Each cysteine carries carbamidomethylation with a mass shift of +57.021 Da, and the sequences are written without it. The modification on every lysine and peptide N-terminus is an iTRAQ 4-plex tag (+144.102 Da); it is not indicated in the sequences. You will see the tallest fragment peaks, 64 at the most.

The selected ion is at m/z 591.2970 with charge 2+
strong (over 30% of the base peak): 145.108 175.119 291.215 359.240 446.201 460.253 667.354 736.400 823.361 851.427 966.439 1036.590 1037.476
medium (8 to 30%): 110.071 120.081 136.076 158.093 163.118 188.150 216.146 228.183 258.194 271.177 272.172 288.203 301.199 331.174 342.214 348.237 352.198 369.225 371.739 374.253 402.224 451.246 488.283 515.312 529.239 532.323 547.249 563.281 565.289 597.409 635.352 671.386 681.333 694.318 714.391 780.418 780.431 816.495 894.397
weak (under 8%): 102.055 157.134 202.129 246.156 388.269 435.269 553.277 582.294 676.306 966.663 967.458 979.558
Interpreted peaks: y1 = 175.119 | y2 = 288.203 | y3 = 359.240 | y4 = 488.283 | y5 = 635.352 | y6 = 736.400 | y7 = 851.427 | b1 = 216.146 | b2 = 331.174 | b3 = 446.201 | b4 = 547.249 | b5 = 694.318 | b6 = 823.361 | b7 = 894.397 | y1-NH3 = 158.093 | y2-NH3 = 271.177 | y3-NH3 = 342.214 | b4-H2O = 529.239 | b5-H2O = 676.306 | a1 = 188.150 | precursor-H2O++ = 582.294 | immonium E = 102.055 | immonium F = 120.081 | whole tag = 145.108
Sequence: ADDTFEALR
Posterior probability: 99%
Competing matches: nothing close
Share of listed intensity explained: 49% | Species: Mus musculus | Precursor neutral mass: 1180.579 Da

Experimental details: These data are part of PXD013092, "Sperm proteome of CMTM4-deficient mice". The analysed material came from Mus musculus. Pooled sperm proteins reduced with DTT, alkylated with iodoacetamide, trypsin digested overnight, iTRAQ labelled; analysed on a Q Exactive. Recorded for this sample: material: sperm; itraq mix: Cmtm4 knockout and wild type. Protease: trypsin. The measurements were made on Q Exactive.